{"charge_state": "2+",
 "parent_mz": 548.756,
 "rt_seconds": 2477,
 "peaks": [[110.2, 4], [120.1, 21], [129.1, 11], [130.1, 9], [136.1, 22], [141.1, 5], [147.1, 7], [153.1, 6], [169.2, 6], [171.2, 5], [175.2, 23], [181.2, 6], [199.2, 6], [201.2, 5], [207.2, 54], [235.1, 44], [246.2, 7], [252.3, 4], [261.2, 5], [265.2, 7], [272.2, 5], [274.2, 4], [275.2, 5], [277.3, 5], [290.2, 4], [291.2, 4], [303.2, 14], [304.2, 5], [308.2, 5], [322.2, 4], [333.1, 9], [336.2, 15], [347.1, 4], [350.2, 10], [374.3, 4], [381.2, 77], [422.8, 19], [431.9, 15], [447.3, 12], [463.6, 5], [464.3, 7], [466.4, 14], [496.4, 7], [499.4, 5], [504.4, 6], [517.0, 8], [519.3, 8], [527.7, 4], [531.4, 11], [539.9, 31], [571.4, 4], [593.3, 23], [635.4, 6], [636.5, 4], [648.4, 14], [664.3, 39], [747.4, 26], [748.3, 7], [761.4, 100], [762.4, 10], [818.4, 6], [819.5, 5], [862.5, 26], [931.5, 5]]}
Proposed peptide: AYTPAEW[Dioxidation]AR
Estimated probability: 85%
Next best: none
Molecular formula: C49H69N13O16
Calculated monoisotopic mass: 1095.4985 Da
Explained intensity: 63%
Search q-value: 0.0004
Order not fixed by the main ion series: A1-Y2
Ion assignments: 175.2 is y1, 246.2 is y2, 464.3 is y3, 593.3 is y4, 664.3 is y5, 333.1 is y5^2, 761.4 is y6, 381.2 is y6^2, 862.5 is y7, 431.9 is y7^2, 235.1 is b2, 336.2 is b3, 447.3 is y3-NH3, 422.8 is y7-H2O^2, 207.2 is a2, 308.2 is a3, 539.9 is p-H2O^2, 136.1 is Y immonium, 762.4 is y6 13C

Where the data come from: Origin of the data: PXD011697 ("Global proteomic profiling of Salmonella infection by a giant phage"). The sample derives from Salmonella phage SPN3US. The sample: material: cells; medium: M9CA medium with glucose. Enzymatic digestion was performed using trypsin. Recorded on Orbitrap Fusion Lumos. Low-resolution MS/MS; allow 0.5 m/z on fragment masses.